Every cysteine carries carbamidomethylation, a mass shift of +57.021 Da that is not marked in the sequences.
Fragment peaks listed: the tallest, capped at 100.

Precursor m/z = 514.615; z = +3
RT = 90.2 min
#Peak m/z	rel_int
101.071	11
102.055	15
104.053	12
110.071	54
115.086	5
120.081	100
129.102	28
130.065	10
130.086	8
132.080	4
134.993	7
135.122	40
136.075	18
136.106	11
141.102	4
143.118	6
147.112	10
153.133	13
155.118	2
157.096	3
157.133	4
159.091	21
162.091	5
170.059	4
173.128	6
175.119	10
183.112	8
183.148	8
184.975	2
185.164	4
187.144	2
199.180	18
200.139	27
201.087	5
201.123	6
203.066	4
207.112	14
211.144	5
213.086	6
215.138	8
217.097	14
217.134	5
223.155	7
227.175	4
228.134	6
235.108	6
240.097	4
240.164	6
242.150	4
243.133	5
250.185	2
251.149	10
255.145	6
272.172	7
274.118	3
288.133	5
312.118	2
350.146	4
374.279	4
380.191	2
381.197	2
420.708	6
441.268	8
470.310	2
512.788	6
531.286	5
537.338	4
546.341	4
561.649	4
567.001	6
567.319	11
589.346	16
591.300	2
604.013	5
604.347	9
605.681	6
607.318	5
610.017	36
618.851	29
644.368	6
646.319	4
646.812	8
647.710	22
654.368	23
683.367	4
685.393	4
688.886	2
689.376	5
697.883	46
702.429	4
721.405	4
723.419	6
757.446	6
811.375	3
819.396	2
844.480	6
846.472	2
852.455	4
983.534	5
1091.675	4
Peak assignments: 175.12 y1 +R; 272.17 y2 +P; 589.35 y5 +GFL; 702.43 y6 +L; 983.53 y9 +HGS; 618.85 y11(2+) +PR; 654.37 y12(2+) +A; 697.88 y13(2+) +S; 235.11 b2 +FS; 420.71 b8(2+); 255.15 y2-17; 688.89 y13-18(2+); 689.38 y13-17(2+); 217.10 b2-18; 288.13 b3-18; 207.11 a2; 110.07 immonium H; 120.08 immonium F
What it could be:
1. FSAPRHGSLGFLPR (high, 99%)
Intensity explained: 36% | Taxon: Homo sapiens | Residues whose order the peaks leave open: P4-R5, H6-S8, G10-L12

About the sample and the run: Biological source: Homo sapiens. Peptides were generated by digestion with trypsin. The peptide ions were fragmented by HCD.